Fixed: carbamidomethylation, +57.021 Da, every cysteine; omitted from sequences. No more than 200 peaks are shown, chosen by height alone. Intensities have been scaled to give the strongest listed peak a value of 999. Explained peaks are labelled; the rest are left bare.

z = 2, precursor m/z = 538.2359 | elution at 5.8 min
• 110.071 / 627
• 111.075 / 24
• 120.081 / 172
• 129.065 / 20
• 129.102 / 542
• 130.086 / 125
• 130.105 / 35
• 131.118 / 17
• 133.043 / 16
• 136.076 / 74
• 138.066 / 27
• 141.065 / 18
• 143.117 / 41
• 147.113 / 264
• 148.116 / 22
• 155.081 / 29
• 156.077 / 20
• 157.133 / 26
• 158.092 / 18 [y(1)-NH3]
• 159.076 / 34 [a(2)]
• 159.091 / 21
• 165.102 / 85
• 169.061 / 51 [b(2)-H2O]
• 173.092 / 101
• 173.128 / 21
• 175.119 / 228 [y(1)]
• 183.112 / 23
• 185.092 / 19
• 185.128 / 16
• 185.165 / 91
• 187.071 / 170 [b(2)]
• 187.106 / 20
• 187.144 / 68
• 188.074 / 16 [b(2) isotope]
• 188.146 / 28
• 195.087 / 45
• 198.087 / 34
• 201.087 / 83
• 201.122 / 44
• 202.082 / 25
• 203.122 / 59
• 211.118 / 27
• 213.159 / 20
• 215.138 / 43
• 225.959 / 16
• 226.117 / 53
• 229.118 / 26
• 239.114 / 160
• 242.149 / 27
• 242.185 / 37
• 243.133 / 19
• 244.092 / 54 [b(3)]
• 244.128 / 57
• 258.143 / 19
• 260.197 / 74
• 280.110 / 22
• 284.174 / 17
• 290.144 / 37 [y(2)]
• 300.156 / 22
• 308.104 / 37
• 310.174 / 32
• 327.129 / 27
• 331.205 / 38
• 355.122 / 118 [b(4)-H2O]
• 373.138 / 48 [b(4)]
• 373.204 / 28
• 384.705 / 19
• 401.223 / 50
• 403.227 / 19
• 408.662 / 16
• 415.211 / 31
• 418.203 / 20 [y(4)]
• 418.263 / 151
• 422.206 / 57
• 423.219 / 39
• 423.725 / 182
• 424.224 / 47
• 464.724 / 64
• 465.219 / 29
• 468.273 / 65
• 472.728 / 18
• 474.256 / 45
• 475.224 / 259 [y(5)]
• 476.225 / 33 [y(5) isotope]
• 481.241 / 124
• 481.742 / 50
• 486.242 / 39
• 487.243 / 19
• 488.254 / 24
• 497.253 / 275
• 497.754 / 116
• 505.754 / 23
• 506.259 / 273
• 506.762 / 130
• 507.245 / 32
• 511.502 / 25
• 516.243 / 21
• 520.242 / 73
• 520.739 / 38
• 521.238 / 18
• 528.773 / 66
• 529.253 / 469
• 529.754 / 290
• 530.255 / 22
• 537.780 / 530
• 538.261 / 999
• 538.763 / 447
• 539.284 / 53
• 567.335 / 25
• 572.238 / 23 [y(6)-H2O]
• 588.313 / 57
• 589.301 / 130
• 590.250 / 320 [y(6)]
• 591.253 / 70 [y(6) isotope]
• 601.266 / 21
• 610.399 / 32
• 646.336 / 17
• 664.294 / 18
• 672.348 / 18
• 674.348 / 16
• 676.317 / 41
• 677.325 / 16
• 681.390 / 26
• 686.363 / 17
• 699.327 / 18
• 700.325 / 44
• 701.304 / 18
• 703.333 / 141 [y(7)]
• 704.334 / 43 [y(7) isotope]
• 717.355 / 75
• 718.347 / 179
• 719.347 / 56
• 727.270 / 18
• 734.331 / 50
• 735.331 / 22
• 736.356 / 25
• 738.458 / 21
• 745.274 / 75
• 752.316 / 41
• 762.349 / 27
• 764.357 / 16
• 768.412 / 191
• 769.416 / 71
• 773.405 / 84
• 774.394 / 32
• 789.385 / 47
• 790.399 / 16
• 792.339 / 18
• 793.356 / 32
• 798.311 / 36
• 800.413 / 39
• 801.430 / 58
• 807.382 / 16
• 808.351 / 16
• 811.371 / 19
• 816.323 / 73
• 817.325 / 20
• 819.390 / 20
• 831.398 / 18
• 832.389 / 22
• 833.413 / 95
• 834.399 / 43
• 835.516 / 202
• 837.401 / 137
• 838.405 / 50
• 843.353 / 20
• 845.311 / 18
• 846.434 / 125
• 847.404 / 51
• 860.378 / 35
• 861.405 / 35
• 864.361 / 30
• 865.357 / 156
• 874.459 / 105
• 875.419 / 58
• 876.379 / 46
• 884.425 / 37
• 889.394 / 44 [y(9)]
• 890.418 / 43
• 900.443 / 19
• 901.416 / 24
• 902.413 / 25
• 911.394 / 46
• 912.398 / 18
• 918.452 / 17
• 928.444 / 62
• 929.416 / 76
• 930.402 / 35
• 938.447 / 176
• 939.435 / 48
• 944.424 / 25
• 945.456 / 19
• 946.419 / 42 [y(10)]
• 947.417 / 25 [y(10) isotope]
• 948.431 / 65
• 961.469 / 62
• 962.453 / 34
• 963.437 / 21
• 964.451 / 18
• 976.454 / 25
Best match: EGGELN[+0.9840]GGADR
Confidence: almost certain, 99%
Share of listed intensity explained: 12% | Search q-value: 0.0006 | Neutral mass: 1074.457 Da | Residues whose order the peaks leave open: G8-A9

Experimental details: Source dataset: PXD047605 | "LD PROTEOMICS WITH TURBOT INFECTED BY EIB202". Sample from Scophthalmus maximus. Recorded for this sample: material: liver lipid droplets; time: 48 hours post-injection; treatment: PBS injection (control). The digest was prepared with trypsin. Tandem mass spectra were obtained on Q Exactive HF by means of HCD fragmentation.